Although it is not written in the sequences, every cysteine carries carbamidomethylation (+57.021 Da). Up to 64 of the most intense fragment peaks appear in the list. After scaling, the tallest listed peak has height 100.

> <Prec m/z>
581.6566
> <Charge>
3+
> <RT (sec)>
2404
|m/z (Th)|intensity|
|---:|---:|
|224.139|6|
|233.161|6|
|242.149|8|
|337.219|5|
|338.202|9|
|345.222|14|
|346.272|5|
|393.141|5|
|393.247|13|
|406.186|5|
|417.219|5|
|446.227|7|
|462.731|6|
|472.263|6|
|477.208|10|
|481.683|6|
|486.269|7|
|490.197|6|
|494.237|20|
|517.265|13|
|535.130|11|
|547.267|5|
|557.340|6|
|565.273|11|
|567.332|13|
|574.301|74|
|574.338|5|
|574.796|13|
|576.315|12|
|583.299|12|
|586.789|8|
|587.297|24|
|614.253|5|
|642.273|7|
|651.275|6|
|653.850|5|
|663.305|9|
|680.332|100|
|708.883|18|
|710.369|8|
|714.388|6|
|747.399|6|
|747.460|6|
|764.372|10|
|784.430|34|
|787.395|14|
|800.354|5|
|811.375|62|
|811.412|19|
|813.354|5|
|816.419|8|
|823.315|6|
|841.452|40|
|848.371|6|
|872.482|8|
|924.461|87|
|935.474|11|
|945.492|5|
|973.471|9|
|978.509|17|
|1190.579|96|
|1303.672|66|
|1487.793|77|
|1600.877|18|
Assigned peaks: 345.222: y3+ | 517.265: y5+ | 784.430: y8+ | 841.452: y9+ | 978.509: y10+ | 547.267: y11++ | 1190.579: y12+ | 1303.672: y13+ | 708.883: y14++ | 1487.793: y15+ | 1600.877: y16+ | 586.789: y12-H2O++ | 747.399: b16-H2O++
First choice: AALALLPDHGPVAGDLGR
Certainty: 99%
Modifications: none; Formula: C77H127N23O23; Calculated monoisotopic mass: 1741.9475 Da; Error: +0.3 ppm

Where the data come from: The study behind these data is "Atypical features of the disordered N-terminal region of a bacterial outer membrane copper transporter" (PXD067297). The material is from Caulobacter vibrioides NA1000. The sample: strain: NA1000; medium: PYE. Cleavage enzyme: trypsin. Note that the instrument was timsTOF Pro.